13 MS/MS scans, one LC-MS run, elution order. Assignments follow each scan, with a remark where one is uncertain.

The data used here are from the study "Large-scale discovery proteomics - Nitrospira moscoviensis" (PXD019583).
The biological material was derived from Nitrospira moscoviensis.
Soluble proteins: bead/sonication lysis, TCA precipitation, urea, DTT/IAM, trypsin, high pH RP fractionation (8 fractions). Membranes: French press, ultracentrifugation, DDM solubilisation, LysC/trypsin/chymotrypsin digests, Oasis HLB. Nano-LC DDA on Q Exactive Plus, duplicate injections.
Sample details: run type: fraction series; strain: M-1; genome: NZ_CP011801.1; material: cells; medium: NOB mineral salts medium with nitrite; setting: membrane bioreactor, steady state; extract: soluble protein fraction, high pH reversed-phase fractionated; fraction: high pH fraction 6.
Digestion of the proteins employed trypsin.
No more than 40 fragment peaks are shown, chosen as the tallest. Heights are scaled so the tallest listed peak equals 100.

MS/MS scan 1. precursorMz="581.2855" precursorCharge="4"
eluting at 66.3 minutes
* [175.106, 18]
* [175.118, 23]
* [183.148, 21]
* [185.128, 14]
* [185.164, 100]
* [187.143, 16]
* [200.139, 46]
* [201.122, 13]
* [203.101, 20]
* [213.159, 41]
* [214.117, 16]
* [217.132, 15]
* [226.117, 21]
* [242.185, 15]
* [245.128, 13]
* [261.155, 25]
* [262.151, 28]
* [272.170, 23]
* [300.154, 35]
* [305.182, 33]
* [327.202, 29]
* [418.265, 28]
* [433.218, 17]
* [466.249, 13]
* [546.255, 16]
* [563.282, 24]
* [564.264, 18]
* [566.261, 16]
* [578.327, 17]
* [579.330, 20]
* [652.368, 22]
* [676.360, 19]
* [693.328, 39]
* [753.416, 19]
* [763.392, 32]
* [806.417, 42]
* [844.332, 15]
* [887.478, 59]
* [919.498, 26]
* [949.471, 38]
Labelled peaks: y3 at 305.18, y4 at 418.27, y6 at 652.37, y7 at 753.42, b2 at 213.16, b3 at 327.20, y4-NH3²⁺ at 201.12, a2 at 185.16, int. GAP at 226.12
Putative peptide: IVNISSDGTHMGAPGMTAYLGTK as its M+1 isotope (probable)
Modified residues: none
Formula: C99H161N27O33S2
Backbone bonds with an ion: 6 of 22
Species: Nitrospira moscoviensis

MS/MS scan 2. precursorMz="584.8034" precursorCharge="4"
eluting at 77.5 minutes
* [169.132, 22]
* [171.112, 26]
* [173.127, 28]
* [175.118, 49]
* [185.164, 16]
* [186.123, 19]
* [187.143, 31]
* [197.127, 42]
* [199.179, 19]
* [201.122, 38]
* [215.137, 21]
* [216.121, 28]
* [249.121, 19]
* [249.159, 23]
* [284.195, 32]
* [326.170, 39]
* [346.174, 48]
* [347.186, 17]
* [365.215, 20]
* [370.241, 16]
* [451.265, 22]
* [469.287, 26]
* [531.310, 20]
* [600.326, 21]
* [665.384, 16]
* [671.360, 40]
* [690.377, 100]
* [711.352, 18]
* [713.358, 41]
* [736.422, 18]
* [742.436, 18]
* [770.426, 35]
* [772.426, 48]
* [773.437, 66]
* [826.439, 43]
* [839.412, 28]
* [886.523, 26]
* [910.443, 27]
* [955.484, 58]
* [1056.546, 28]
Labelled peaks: y1 at 175.12, y6 at 711.35, y8 at 839.41, y9 at 910.44, b4 at 469.29, b5 at 600.33, b6 at 671.36, b7 at 770.43, a7 at 742.44
Putative peptide: RAQLMAVLDQAVEAGAAAQHER as its M+1 isotope (probable)
Modified residues: none
Formula: C97H163N33O32S
Backbone bonds with an ion: 8 of 21
Species: Nitrospira moscoviensis

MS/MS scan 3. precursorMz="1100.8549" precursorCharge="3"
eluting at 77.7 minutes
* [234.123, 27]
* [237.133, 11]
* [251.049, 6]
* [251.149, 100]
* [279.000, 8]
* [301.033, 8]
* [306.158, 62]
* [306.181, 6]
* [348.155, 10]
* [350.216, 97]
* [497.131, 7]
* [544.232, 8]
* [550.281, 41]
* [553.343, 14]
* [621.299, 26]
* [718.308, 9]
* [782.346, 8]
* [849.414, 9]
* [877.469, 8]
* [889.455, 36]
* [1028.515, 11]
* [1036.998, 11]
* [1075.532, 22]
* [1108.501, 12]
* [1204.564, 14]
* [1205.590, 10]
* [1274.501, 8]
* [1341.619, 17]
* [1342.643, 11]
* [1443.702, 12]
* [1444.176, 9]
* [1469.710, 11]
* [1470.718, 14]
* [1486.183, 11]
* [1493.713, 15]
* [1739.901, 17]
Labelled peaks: y2 at 306.16, y4 at 550.28, y7 at 889.46, y8 at 1075.53, y9 at 1204.56, y10 at 1341.62, y11 at 1469.71, y13²⁺ at 849.41, b2 at 251.15, b3 at 350.22, int. HV at 237.13, y11 iso1 at 1470.72
Putative peptide: IHVIGASNEQN(+0.98)GM(+15.99)FSVEKHEWPIEPFMR as its M+1 isotope (likely); or IHVIGASN(+0.98)EQNGM(+15.99)FSVEKHEWPIEPFMR as its M+1 isotope (unlikely); or IHVIGASNEQ(+0.98)NGM(+15.99)FSVEKHEWPIEPFMR as its M+1 isotope (unlikely)
Species: Nitrospira moscoviensis

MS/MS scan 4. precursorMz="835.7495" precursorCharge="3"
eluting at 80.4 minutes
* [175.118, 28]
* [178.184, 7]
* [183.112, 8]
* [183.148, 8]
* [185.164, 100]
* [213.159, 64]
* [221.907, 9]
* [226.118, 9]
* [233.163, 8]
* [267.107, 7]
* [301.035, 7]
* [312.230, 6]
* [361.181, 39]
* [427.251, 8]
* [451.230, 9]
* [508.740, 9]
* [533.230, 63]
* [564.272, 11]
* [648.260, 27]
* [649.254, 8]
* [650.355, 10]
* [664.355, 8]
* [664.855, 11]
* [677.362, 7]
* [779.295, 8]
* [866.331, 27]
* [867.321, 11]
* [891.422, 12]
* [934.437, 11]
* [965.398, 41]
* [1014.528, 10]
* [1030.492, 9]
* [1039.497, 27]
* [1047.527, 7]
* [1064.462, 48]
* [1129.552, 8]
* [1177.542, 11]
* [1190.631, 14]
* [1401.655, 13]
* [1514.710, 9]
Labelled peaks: y1 at 175.12, y3 at 361.18, y5 at 533.23, y6 at 648.26, y7 at 779.30, y8 at 866.33, y9 at 965.40, y10 at 1064.46, y11 at 1177.54, y13 at 1401.66, y14 at 1514.71, y17²⁺ at 934.44, y19²⁺ at 1039.50, b2 at 213.16, b3 at 312.23, b4 at 427.25, b11 at 1190.63, b12²⁺ at 664.36, y19-H2O²⁺ at 1030.49, a2 at 185.16, int. HE at 267.11, int. PLSHE at 564.27, int. PLSHEI at 677.36, b12²⁺ iso1 at 664.86
Putative peptide: VIVDPLSHEISHIVVSMN(+0.98)GDGER as its M+1 isotope (likely)

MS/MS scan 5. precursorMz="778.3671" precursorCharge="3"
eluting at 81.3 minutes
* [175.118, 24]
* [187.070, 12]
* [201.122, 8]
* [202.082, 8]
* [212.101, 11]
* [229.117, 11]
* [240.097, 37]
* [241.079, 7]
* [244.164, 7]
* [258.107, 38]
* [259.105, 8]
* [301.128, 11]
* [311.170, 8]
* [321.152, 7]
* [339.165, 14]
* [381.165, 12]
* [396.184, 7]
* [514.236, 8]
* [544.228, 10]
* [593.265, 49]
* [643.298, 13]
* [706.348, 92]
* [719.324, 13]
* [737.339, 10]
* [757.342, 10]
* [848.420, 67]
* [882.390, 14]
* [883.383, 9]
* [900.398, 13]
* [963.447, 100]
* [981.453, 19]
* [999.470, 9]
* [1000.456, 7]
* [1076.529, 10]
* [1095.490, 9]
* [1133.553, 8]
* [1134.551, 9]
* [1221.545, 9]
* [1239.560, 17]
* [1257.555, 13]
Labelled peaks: y1 at 175.12, y5 at 593.27, y6 at 706.35, y8 at 848.42, y9 at 963.45, y10 at 1076.53, y11 at 1133.55, b2 at 258.11, b6 at 737.34, b7 at 900.40, b8 at 999.47, b11 at 1257.56, y2-NH3 at 321.15, b2-H2O at 240.10, b2-NH3 at 241.08, b3-H2O at 339.17, b4-H2O at 396.18, b6-H2O at 719.32, b7-H2O at 882.39, b8-H2O at 981.45, b9-H2O at 1095.49, int. DA at 187.07, int. ID-CO at 201.12, int. NS at 202.08, int. ID at 229.12, int. HY at 301.13, int. GWH at 381.17, int. HYVN at 514.24, int. GWHY at 544.23, y11 iso1 at 1134.55
Putative peptide: EQVGWHYVNSGIDAALN(-17.03)GTYR (likely)

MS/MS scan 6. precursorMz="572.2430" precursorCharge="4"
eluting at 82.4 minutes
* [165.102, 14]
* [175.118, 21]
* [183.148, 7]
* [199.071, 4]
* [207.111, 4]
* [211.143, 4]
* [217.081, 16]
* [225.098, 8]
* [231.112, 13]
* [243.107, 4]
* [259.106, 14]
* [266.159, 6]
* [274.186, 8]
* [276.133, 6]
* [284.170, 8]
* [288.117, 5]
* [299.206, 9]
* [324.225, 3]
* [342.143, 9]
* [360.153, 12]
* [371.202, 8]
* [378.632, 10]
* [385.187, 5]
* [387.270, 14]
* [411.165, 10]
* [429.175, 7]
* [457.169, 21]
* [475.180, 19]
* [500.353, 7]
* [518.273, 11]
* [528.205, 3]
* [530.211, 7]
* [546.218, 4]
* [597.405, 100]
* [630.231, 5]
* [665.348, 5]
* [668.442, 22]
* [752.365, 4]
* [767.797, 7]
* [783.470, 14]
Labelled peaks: y2 at 284.17, y3 at 371.20, y4 at 518.27, y5 at 665.35, y6 at 752.37, b2 at 276.13, y2-H2O at 266.16, b2-NH3 at 259.11
Putative peptide: FQGANAEVFGISC(+57.02)DSFFSHK + a calcium ion in place of two protons (+37.947 Da) (site open) (possible)

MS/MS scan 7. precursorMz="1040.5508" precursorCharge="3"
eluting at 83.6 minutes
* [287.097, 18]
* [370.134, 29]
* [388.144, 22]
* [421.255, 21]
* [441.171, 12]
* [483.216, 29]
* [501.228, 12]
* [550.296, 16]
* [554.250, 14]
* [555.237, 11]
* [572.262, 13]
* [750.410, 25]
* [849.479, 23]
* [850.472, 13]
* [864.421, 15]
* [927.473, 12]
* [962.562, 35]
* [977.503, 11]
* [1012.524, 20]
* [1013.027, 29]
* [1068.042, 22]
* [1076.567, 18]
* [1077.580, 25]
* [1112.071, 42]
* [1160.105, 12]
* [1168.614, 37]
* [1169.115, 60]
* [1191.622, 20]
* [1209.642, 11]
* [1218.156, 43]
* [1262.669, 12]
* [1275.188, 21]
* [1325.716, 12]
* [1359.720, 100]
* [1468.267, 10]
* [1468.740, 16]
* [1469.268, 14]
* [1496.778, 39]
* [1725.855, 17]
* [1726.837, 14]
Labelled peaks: y3 at 421.26, y4 at 550.30, y6 at 750.41, y7 at 849.48, y8 at 962.56, y9 at 1077.58, y10 at 1191.62, y11 at 1262.67, y12 at 1359.72, y13 at 1496.78, y15 at 1725.86, y16²⁺ at 927.47, y18²⁺ at 1012.52, y19²⁺ at 1076.57, y20²⁺ at 1112.07, y21²⁺ at 1168.61, y22²⁺ at 1218.16, y27²⁺ at 1468.27, b6 at 572.26, y19-NH3²⁺ at 1068.04, y21-NH3²⁺ at 1160.11, y22-NH3²⁺ at 1209.64, b6-H2O at 554.25, b6-NH3 at 555.24, b20-H2O²⁺ at 1013.03, int. N(+0.98)GN at 287.10, int. N(+0.98)GNT at 388.14, y21²⁺ iso1 at 1169.12
Putative peptide: AIN(+0.98)GNTIVLAQGLKNDHPANDIVTVEFVR (probable); or AINGN(+0.98)TIVLAQGLKNDHPANDIVTVEFVR (unlikely)
These differ only in where the modification sits.
Modified residues: deamidation on N3
Formula: C137H223N39O44
Backbone bonds with an ion: 19 of 28
Species: Nitrospira moscoviensis

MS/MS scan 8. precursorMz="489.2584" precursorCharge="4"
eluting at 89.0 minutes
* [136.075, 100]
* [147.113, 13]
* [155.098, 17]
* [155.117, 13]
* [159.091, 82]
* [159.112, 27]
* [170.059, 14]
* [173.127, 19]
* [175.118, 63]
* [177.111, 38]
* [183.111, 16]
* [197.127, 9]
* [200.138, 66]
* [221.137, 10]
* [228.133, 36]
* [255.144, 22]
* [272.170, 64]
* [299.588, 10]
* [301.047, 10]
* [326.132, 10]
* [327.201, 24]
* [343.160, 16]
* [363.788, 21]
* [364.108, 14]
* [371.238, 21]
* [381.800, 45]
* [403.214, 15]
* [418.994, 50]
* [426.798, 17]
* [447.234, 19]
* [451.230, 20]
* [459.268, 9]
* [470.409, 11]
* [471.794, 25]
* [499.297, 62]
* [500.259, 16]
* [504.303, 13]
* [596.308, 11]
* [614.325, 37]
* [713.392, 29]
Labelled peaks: y1 at 175.12, y2 at 272.17, y3 at 371.24, y5 at 499.30, y6 at 614.33, y7 at 713.39, b2 at 228.13, b3 at 327.20, y2-NH3 at 255.14, y6-H2O at 596.31, a2 at 200.14, int. VP at 197.13, int. QVD at 343.16, imm W at 159.09
Putative peptide: NLVGGIDAWSVQVDGAVPR as its M+1 isotope (probable)
Modified residues: none
Formula: C86H137N25O27
Backbone bonds with an ion: 8 of 18
Species: Nitrospira moscoviensis

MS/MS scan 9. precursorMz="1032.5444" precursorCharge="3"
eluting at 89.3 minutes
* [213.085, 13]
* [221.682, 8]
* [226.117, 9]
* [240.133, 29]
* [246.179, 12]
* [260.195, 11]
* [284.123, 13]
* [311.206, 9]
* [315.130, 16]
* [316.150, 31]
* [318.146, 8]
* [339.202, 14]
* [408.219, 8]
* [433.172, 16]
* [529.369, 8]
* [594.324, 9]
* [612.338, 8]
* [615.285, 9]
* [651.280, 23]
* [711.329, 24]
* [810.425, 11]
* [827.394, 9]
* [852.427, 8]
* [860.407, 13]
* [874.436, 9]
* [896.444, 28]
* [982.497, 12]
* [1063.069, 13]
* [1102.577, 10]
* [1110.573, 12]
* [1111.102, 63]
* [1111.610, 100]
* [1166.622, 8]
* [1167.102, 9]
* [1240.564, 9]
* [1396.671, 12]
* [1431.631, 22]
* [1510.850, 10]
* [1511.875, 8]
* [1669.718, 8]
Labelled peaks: y2 at 260.20, y5 at 529.37, y23²⁺ at 1111.10, b3 at 316.15, b8 at 874.44, y23-NH3²⁺ at 1102.58, y24-NH3²⁺ at 1166.62, b6-H2O at 615.29, int. PAA at 240.13, int. IGM(+15.99) at 318.15, int. LQP at 339.20, int. DIGM(+15.99) at 433.17, y23²⁺ iso1 at 1111.61
Putative peptide: TVDIGM(+15.99)LQPPAAASTDGTLKPGDLAEGIVLK as its M+1 isotope (possible)

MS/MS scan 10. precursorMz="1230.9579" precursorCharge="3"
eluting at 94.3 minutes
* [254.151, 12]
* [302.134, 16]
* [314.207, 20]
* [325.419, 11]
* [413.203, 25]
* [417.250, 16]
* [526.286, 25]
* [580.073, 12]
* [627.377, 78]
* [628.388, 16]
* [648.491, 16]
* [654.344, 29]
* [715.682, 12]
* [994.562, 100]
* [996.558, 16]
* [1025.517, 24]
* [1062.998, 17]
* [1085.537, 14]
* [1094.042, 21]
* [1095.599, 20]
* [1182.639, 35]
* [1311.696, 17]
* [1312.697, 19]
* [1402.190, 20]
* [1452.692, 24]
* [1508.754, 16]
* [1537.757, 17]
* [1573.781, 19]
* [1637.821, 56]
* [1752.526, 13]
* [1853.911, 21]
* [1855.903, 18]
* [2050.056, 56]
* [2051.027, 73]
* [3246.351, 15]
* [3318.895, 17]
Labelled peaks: y3 at 417.25, y5 at 627.38, y9 at 994.56, y10 at 1095.60, y11 at 1182.64, y12 at 1311.70, y15 at 1637.82, y17 at 1853.91, y19 at 2050.06, y19²⁺ at 1025.52, y20²⁺ at 1094.04, y25²⁺ at 1402.19, y26²⁺ at 1452.69, y28²⁺ at 1537.76, b3 at 314.21, y20-NH3²⁺ at 1085.54, b5-H2O at 526.29, b7-H2O at 654.34, int. TEA at 302.13, int. PVSE at 413.20, y12 iso1 at 1312.70
Putative peptide: SLLTEAGITTLTWDHPVSEPTQESTPAAQPLIER as its M+2 isotope (probable)
Modified residues: none
Formula: C162H258N42O56
Backbone bonds with an ion: 14 of 33
Species: Nitrospira moscoviensis

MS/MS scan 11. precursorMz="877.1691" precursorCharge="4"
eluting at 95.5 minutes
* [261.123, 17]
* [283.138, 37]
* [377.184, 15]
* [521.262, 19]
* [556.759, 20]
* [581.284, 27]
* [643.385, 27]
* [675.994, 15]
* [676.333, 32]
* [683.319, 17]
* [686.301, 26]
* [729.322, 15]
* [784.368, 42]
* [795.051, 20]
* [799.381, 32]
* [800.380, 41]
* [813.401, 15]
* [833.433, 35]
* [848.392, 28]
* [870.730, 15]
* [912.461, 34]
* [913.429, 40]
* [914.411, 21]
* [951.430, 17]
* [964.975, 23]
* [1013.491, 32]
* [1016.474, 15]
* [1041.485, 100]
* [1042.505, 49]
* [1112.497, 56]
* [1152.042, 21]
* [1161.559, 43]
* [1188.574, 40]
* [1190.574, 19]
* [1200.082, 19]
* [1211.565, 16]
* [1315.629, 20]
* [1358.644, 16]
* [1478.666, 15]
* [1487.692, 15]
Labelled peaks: y7 at 833.43, y17²⁺ at 964.98, y18²⁺ at 1013.49, y18³⁺ at 675.99, b9 at 1016.47, b12 at 1315.63, b13 at 1478.67, b21-NH3²⁺ at 1152.04, y18³⁺ iso1 at 676.33
Putative peptide: SGM(+15.99)IVVFHELGEYPPGGYQELVDHPEEFLAK as its M+2 isotope (possible)

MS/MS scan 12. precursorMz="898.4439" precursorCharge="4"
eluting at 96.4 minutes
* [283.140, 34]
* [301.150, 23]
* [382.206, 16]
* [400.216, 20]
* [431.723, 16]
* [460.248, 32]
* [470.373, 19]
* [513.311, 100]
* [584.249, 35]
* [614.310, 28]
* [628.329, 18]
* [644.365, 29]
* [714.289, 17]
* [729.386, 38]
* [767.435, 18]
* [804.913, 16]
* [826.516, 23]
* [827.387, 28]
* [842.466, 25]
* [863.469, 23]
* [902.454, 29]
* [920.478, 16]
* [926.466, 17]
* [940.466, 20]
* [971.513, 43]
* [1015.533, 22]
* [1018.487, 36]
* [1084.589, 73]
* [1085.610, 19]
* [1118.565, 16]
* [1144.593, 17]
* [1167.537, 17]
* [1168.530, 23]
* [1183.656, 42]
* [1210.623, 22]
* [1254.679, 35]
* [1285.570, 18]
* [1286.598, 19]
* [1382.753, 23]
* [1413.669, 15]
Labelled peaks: y4 at 460.25, y6 at 644.37, y8 at 902.45, y9 at 1015.53, y12 at 1254.68, b5 at 584.25, b22²⁺ at 1167.54
Putative peptide: DMVHTPLTAGGRPLC(+57.02)LEDAPSDPAALEEALGEVR as its M+3 isotope (possible)

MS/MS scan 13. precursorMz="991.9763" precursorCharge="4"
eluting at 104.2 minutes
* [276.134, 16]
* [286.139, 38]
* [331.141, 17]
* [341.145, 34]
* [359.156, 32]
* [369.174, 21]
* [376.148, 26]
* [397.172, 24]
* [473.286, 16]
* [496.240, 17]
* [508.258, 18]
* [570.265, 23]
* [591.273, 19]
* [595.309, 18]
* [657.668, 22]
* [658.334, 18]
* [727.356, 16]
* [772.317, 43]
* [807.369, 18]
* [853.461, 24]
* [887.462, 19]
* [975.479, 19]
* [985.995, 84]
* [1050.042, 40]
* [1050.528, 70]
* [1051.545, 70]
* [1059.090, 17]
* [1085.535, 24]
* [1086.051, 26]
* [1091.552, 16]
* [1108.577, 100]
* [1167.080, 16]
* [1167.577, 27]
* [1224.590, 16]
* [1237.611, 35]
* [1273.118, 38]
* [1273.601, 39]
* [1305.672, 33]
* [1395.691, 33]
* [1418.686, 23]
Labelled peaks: y18²⁺ at 986.00, y18³⁺ at 657.67, y20²⁺ at 1050.04, y21²⁺ at 1085.54, y22²⁺ at 1167.08, y23²⁺ at 1224.59, y24²⁺ at 1273.12, b7 at 727.36, b9 at 975.48, b13 at 1418.69, b4-NH3 at 397.17, b5-NH3 at 496.24, b6-NH3 at 595.31, int. DGI at 286.14, int. C(+57.02)AV at 331.14, int. SVGD at 359.16, int. PDY at 376.15, y22²⁺ iso1 at 1167.58
Putative peptide: QDGIVVDTFQVTDPDYAGAPPADRLESVGDMIC(+57.02)AVLK as its M+2 isotope (unlikely); or QDGIVVDTFQ(+0.98)VTDPDYAGAPPADRLESVGDMIC(+57.02)AVLK as its M+1 isotope (unlikely); or Q(+0.98)DGIVVDTFQVTDPDYAGAPPADRLESVGDMIC(+57.02)AVLK as its M+1 isotope (unlikely)
Either deamidation, or the instrument picked a heavier isotope.